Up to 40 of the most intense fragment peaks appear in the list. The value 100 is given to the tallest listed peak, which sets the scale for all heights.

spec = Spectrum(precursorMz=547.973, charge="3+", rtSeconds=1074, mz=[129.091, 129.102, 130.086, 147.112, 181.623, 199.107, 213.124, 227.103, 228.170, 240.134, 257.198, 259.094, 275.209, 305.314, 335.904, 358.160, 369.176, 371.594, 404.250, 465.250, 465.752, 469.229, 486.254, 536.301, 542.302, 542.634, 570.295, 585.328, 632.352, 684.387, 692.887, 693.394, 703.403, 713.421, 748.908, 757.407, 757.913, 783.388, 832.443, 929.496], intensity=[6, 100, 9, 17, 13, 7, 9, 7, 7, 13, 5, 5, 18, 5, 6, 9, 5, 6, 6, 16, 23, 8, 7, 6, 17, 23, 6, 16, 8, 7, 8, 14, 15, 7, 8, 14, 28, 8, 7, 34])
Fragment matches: 129.102 is y1-H2O; 130.086 is y1-NH3; 147.112 is y1; 199.107 is internal PE-CO; 227.103 is internal PE; 228.170 is internal VK; 240.134 is b2-H2O; 257.198 is y2-H2O; 259.094 is internal EE; 275.209 is y2; 358.160 is internal EEV; 369.176 is b3-H2O; 404.250 is y3; 465.250 is y8++; 469.229 is b4-NH3; 486.254 is b4; 542.302 is prec-NH3+++; 542.634 is prec-NH3+++ isotope; 570.295 is b10++; 585.328 is b5; 632.352 is y5; 684.387 is y12-NH3++; 692.887 is y12++; 703.403 is y6; 713.421 is b6; 748.908 is y13-NH3++; 757.407 is y13++; 832.443 is y7; 929.496 is y8
Best match: KEEVVKPEAEVEKK [confident, 99%]
Theoretical neutral mass: 1640.8985 Da
Share of listed intensity explained: 77%
Bonds covered: 12 of 13
Order not fixed by the main ion series: E3-V4

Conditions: organism=Arabidopsis thaliana. Recorded for this sample: genotype: DCS1 overexpression (YFP tag); treatment: immunoprecipitation bait DCS1 (YFP tag). The proteins underwent trypsin digestion. Data were collected with HCD fragmentation on Orbitrap Fusion.